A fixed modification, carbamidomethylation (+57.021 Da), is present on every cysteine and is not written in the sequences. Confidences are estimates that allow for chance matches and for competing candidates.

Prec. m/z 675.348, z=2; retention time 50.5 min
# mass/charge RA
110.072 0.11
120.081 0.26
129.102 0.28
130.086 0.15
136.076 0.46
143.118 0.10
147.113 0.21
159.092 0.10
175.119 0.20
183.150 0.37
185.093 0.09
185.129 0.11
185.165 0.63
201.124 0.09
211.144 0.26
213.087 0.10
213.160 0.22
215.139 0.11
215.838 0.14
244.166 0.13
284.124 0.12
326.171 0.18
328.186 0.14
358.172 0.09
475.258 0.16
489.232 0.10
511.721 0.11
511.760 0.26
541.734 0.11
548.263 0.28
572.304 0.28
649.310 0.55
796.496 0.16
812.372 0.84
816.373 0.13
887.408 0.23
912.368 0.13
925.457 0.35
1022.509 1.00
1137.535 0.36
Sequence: VLDPLYTAMGNR
Probability: 99%
Calculated monoisotopic mass: 1348.6809 Da
Protein match: Thioredoxin-like reductase Rv2466c (Rv2466c, O53193)
Location: 86-97
Species: Mycobacterium tuberculosis
Observed mass: 1348.681 Da
Order taken from the database: V1-L2, A8-N11
Interpreted peaks:
ion	m/z
y1	175.119
y5	548.263
y6	649.310
y7	812.372
y8	925.457
y9	1022.509
y9++	511.760
y10	1137.535
b2	213.160
b3	328.186
a2	185.165
PL-CO internal	183.150
DP-CO internal	185.093
PL internal	211.144
DP internal	213.087
LDP internal	326.171
PLYT internal	475.258
DPLY internal	489.232
imm. Y	136.076

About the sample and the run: Organisms in this study: Homo sapiens and Mycobacterium tuberculosis H37Rv. The sample: material: exhaled breath condensate; extract: total protein, trypsin digest. Cleavage enzyme: trypsin. Which instrument? Q Exactive HF-X.